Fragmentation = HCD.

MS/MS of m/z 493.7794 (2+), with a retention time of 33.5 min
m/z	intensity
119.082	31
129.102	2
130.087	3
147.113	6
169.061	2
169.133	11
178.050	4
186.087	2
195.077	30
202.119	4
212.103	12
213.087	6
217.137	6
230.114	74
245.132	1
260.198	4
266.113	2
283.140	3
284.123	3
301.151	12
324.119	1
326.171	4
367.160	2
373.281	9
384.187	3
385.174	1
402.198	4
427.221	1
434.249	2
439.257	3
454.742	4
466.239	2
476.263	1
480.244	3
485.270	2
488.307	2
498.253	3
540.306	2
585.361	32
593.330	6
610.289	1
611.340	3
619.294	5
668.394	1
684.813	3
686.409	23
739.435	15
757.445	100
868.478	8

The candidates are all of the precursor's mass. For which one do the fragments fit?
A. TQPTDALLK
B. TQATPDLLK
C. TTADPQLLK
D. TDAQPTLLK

B.

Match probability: 0.99
Fragment matches: y7 757.445; b2 230.114; y5 585.361; y6 686.409; y7-H2O 739.435; b2-H2O 212.103; b3 301.151; y3 373.281; y8-NH3 868.478; b2-NH3 213.087; y1 147.113; int(PDL) 326.171; b4 402.198; y2 260.198; a2 202.119; int(PDLL) 439.257; b4-H2O 384.187; b3-H2O 283.140; b3-NH3 284.123; y1-NH3 130.087; y1-H2O 129.102; y8-H2O(2+) 434.249; parent-NH3(2+) 485.270; y4 488.307; b4-NH3 385.174; y6-H2O 668.394; int(TPDL) 427.221